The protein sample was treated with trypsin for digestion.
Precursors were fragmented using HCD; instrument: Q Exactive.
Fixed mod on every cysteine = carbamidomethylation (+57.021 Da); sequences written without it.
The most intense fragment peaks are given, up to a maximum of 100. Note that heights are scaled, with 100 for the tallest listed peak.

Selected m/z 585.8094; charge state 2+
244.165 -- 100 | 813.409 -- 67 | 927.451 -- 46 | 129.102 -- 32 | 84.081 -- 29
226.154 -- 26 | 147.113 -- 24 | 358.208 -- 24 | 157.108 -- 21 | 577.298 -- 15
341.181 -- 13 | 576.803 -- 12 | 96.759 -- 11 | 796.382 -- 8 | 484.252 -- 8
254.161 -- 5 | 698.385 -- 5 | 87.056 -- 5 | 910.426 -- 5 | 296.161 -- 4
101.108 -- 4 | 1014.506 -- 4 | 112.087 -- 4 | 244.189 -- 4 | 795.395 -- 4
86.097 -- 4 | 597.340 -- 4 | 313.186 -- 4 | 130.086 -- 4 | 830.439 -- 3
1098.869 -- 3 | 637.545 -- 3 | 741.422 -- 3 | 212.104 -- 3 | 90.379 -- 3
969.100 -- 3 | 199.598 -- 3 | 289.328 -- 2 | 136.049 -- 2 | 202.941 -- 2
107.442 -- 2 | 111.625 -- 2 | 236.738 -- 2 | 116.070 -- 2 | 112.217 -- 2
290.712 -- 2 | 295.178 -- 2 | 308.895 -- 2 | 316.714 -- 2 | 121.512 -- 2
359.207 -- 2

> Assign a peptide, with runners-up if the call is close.
RPTEITDNPK (99%)

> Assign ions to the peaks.
244.165  y2
813.409  b7
927.451  b8
129.102  y1-18
84.081  imm. K-17
226.154  y2-18
147.113  y1
358.208  y3
577.298  p-17(2+)
341.181  y3-17
576.803  p-18(2+)
796.382  b7-17
484.252  b4
254.161  b2
698.385  b6
87.056  imm. N
910.426  b8-17
101.108  imm. K
1014.506  y9
112.087  imm. R-17
795.395  b7-18
86.097  imm. L/I
597.340  b5
130.086  y1-17
212.104  internal NP